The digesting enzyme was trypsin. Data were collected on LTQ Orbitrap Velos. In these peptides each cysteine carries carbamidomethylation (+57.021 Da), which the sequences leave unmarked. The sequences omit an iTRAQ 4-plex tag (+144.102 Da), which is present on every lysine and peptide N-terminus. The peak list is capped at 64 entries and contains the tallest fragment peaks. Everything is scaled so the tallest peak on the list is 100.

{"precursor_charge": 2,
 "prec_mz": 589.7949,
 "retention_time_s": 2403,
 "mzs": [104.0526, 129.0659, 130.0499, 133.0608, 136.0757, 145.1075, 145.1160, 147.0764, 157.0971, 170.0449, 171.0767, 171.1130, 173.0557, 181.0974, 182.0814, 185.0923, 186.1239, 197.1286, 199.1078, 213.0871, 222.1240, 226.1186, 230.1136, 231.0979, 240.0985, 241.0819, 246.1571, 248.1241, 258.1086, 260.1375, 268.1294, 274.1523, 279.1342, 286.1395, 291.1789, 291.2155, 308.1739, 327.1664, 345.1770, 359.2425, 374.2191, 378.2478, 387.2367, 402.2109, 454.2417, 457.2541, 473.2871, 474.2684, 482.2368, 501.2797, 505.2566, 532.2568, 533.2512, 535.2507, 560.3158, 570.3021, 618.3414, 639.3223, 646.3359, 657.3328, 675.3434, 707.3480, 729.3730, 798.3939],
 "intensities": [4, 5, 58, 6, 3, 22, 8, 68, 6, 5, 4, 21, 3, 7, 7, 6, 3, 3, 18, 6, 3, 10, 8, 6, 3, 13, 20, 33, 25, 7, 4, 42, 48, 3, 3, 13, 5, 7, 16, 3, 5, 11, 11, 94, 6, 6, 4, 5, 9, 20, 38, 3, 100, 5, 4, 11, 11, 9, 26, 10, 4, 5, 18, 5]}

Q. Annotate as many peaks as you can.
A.
147.08	y1
248.12	y2
345.18	y3
274.15	b1
402.21	b2
533.25	b3
646.34	b4
129.07	y1-18
130.05	y1-17
230.11	y2-18
231.10	y2-17
327.17	y3-18
729.37	b5-18
246.16	a1
374.22	a2
505.26	a3
618.34	a4
157.10	internal SP-28
171.11	internal PT-28
181.10	internal PT-18
185.09	internal SP
199.11	internal PT
268.13	internal TSP-18
286.14	internal TSP
104.05	Imm-M

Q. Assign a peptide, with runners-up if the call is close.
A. EQMLTSPTQ [99%]

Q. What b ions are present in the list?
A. b1, b2, b3 and b4.

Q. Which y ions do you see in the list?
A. y1, y2 and y3.